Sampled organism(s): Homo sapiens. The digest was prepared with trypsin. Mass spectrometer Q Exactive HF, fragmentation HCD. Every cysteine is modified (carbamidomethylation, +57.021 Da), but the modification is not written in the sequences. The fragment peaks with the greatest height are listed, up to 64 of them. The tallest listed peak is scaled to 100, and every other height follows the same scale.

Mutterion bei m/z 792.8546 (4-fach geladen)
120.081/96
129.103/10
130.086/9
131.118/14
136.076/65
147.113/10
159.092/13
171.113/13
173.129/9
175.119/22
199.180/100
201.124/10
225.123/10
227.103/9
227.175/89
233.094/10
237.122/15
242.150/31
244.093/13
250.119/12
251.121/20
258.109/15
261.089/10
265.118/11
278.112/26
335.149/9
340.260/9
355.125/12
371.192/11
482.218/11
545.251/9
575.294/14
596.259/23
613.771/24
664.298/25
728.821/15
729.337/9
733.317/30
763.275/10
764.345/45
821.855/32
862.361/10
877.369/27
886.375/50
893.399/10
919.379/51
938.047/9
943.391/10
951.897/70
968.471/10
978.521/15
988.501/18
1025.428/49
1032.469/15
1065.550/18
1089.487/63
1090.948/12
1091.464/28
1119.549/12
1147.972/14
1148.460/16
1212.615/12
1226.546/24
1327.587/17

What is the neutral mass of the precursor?
The value is 3167.389 Da, the product of (m/z − 1.00728) and 4.

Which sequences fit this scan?
LLLQENYNMFMEDAETHGIGEHNFCR 99%

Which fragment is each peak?
immonium F 120.081, immonium Y 136.076, internal-GI 171.113, y(1) 175.119, a(2) 199.180, b(2) 227.175, internal-ME-CO 233.094, internal-LQ 242.150, internal-EN 244.093, internal-NY-CO 250.119, internal-QE 258.109, internal-ME 261.089, internal-NY 278.112, y(2) 335.149, b(3) 340.260, internal-LQE 371.192, y(3) 482.218, y(9)(2+) 545.251, y(4) 596.259, y(10)(2+) 613.771, y(11)(2+) 664.298, y(12)(2+) 728.821, y(5) 733.317, y(13)(2+) 764.345, y(14)(2+) 821.855, y(6) 862.361, y(15)-H2O(2+) 877.369, y(15)(2+) 886.375, y(7) 919.379, y(16)-NH3(2+) 943.391, y(16)(2+) 951.897, b(8) 988.501, y(17)(2+) 1025.428, y(8) 1032.469, y(9) 1089.487, y(18)(2+) 1090.948, b(9) 1119.549, y(19)(2+) 1147.972, y(10) 1226.546, y(11) 1327.587

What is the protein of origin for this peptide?
Factor VII-activating protease (HABP2, Q14520), residues 222 to 247.